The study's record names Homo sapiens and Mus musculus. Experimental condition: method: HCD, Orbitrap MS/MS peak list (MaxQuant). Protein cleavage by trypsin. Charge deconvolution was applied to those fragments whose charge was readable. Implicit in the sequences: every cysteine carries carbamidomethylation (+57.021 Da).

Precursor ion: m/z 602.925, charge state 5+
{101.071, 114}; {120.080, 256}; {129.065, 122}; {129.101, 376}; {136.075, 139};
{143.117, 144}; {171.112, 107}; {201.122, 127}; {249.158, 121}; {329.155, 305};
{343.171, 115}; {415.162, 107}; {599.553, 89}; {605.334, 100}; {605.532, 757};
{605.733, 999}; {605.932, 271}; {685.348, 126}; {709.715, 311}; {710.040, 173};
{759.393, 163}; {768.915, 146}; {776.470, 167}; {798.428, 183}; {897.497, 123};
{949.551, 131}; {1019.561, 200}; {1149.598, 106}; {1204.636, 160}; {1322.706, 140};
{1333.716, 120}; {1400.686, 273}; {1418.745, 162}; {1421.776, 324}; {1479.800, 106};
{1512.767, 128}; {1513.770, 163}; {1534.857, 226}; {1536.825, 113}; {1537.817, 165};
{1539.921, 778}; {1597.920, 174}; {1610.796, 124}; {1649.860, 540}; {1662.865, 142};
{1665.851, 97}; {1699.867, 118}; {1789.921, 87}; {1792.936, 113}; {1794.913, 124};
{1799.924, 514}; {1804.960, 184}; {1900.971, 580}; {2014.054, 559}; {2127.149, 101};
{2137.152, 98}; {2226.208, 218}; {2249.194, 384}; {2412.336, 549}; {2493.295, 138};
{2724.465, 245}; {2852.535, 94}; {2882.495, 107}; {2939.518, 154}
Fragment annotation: {"y10": 1149.598, "y15": 1649.860, "y20": 2249.194, "y24": 2724.465, "y26": 2882.495, "y27": 2939.518, "b2": 129.065, "b16": 1662.865, "b22 3+": 759.393, "y1-H2O": 129.101, "y2-NH3": 201.122, "a2": 101.071, "imm(F)": 120.080, "imm(Y)": 136.075}
First choice: AGASSM[Oxidation]KLPLNKFPGFAKPGMEQYLLAK - 90%
PTMs: oxidation on M6
Calculated monoisotopic mass: 3009.5820 Da
Intensity explained: 21%
Bonds covered: 8 of 27
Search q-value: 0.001
Taxon: Mus musculus
Order not shown by the fragments: A3-S4, S5-L8, P9-F13, P14-F16, A17-K18, P19-E22, Q23-K28